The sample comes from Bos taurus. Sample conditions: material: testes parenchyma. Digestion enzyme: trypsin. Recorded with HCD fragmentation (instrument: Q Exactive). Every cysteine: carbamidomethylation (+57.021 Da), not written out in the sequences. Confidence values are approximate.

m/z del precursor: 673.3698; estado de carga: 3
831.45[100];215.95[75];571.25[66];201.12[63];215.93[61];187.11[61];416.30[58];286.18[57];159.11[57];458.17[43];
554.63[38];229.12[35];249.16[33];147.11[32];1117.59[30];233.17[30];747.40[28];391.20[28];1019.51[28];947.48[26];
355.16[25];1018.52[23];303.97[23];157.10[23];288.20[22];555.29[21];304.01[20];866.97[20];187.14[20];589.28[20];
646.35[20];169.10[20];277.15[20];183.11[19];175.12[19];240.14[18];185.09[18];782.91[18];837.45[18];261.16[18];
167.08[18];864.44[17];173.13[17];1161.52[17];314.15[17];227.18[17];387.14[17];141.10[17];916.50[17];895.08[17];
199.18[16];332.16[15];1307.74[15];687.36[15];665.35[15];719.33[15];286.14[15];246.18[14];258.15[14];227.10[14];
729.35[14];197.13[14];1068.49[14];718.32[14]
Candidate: SVVAPAADGGLN(+0.98)LTSTFLRK (confidence 75%)
Precursor neutral mass: 2017.088 Da
Assignments: y1 = 147.11; a2 = 159.11; b2-H2O = 169.10; b2 = 187.11; APA internal = 240.14; b3 = 286.18; PAAD internal = 355.16; y3 = 416.30; y14²⁺ = 747.40; y16²⁺ = 831.45; y17²⁺ = 866.97; y18²⁺ = 916.50; y12 = 1307.74